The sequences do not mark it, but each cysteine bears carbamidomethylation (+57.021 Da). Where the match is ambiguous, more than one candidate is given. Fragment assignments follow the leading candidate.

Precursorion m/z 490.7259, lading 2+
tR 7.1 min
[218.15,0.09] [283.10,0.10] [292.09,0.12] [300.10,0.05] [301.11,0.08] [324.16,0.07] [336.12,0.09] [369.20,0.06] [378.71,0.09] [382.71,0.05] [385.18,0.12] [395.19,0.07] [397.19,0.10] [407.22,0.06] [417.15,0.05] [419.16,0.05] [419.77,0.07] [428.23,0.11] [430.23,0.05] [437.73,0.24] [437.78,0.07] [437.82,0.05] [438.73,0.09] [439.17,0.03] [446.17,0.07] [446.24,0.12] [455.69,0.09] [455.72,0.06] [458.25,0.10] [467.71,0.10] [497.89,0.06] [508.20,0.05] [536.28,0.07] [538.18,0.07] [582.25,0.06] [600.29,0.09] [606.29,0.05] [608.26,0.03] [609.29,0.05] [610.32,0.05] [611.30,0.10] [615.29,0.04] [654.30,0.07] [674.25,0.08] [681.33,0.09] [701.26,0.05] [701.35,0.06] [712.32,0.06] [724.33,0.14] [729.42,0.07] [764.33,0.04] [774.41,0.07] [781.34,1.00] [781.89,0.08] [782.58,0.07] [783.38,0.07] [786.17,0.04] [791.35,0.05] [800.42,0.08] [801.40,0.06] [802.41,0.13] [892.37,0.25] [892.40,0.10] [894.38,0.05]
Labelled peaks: 781.34 -> y7; 892.37 -> y8-NH3; 724.33 -> y6; 446.24 -> y4; 428.23 -> y4-H2O; 336.12 -> int(GDY); 301.11 -> int(QGD); 609.29 -> y5; 764.33 -> y7-NH3
First choice: AQGDYEAAR
Assignment confidence: 99%
Molecular formula: C40H61N13O16 | Calculated monoisotopic mass: 979.4359 Da | Intensity explained: 32% | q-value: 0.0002 | Organism: Brucella abortus | Observed mass: 979.437 Da | Residues whose order the peaks leave open: A1-Q2, E6-R9

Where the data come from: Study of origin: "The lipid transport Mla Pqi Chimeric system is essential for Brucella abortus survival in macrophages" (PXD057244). Species of origin: Brucella abortus. Experimental condition: material: cell lysate; extract: Strep-tag affinity pull-down of MpcA (MagStrep XT beads). The proteins were cleaved with trypsin. Analysis was carried out on timsTOF Pro.